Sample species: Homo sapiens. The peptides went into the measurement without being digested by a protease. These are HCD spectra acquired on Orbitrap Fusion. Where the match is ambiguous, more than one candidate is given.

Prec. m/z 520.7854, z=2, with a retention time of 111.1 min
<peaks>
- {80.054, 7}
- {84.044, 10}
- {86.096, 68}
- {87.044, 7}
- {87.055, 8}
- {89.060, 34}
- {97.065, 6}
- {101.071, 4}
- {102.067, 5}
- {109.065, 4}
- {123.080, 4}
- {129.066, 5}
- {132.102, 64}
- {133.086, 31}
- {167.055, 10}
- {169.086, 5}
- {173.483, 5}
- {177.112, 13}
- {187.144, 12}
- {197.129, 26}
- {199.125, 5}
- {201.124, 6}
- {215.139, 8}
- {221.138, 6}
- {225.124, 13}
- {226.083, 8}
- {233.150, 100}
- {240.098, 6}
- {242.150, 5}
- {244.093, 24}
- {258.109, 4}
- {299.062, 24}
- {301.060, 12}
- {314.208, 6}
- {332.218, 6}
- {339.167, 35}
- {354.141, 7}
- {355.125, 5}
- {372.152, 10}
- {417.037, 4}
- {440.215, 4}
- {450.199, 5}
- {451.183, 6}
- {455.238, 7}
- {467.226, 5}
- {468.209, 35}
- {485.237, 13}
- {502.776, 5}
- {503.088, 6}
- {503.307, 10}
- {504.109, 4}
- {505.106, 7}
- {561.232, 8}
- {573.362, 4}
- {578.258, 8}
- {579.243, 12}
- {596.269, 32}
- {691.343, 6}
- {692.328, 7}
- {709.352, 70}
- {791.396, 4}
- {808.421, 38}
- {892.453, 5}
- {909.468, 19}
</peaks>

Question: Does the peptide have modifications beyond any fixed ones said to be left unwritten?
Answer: Yes, list cyclisation to pyroglutamate on the N-terminus.

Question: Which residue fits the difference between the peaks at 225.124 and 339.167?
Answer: The gap comes to 114.043. The residue that fits is asparagine (N), residue mass 114.043.

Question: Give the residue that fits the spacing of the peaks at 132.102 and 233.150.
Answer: The observed gap, 101.048, agrees with the residue mass of threonine (T), 101.048.

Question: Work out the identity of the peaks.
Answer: y1 +L = 132.102, y2 +T = 233.150, y3 +V = 332.218, y5 +QL = 573.362, b2 +(-17.03)-QL = 225.124, b3 +N = 339.167, b4 +E = 468.209, b5 +Q = 596.269, b6 +L = 709.352, b7 +V = 808.421, b8 +T = 909.468, y2-H2O = 215.139, y3-H2O = 314.208, b4-H2O = 450.199, b4-NH3 = 451.183, b5-H2O = 578.258, b5-NH3 = 579.243, b6-H2O = 691.343, b6-NH3 = 692.328, b7-NH3 = 791.396, a1 = 84.044, a2 = 197.129, a4 = 440.215, internal VT = 201.124, internal NE-H2O = 226.083, internal EQ-H2O = 240.098, internal QL = 242.150, internal NE = 244.093, internal EQ = 258.109, internal NEQ-H2O = 354.141, internal NEQ = 372.152, internal LNEQ = 485.237, immonium L/I = 86.096, immonium N = 87.055, immonium Q = 101.071

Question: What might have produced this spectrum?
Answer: (-17.03)-QLNEQLVTL 99%